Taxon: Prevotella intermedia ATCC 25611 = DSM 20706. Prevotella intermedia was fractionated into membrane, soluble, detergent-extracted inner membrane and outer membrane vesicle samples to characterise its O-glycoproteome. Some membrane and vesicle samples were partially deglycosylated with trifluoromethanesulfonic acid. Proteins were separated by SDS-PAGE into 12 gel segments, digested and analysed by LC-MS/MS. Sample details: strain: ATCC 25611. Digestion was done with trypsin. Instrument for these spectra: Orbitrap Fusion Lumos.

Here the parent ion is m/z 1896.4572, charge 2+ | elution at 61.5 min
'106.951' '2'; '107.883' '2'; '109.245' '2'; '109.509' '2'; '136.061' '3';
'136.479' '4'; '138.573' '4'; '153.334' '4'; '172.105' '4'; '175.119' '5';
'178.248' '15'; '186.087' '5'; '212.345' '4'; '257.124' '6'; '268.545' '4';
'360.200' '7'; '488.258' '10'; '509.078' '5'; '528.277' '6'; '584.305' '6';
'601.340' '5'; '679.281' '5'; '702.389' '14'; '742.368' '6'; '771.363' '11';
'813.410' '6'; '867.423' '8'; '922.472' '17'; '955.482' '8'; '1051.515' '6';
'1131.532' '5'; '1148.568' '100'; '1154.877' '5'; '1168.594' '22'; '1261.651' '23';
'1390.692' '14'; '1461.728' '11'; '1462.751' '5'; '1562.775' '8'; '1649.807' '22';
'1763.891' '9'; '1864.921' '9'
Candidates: unassigned
Observed mass: 3790.900 Da